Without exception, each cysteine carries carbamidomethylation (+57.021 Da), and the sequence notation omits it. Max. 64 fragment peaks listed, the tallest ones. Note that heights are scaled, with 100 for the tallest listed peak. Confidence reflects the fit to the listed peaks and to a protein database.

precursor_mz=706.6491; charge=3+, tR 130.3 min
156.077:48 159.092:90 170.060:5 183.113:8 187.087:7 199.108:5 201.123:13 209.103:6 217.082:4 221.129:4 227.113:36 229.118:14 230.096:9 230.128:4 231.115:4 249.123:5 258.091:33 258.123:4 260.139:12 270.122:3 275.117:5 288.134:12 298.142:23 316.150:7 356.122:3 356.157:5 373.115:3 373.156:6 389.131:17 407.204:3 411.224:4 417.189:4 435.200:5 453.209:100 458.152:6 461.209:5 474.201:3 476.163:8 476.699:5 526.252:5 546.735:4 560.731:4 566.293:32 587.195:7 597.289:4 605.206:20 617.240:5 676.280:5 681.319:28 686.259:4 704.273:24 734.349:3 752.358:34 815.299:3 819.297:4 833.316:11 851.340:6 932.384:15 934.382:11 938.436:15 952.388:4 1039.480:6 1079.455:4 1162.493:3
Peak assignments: 156.077 = y_1, 159.092 = immonium W, 201.123 = a_2, 209.103 = y_2-H2O, 217.082 = int SE, 221.129 = int FT-CO, 227.113 = y_2, 229.118 = b_2, 230.096 = int PC-CO, 230.128 = int WA-CO, 231.115 = int FT-H2O, 249.123 = int FT, 258.091 = int PC, 258.123 = int WA, 260.139 = int TW-CO, 270.122 = int TW-H2O, 288.134 = int TW, 298.142 = int PEA, 316.150 = int SEV, 356.157 = y_3, 373.115 = int DPC, 389.131 = int PCM, 411.224 = int LPEA, 435.200 = y_4-H2O, 453.209 = y_4, 474.201 = int TWAD, 476.163 = int PCMS, 566.293 = y_5, 605.206 = int PCMSE, 617.240 = b_5, 676.280 = a_6, 681.319 = y_6, 686.259 = b_6-H2O, 704.273 = b_6, 734.349 = y_7-H2O, 752.358 = y_7, 815.299 = b_7-H2O, 833.316 = b_7, 932.384 = b_8, 938.436 = y_8, 1039.480 = y_9, 1079.455 = b_9, 1162.493 = b_10-H2O
Match: LDPCMSEVFTWADLPEAH - high
Formula: C94H136N22O30S2 | Explained intensity: 86% | Bond coverage: 14 of 17

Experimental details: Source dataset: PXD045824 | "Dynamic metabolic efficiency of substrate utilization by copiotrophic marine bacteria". Species in the dataset: Alteromonas macleodii and Ruegeria pomeroyi DSS-3. The sample: strain: DSS-3; material: cells; medium: acetate. Cleaved with trypsin. The instrument in this experiment was Orbitrap Fusion.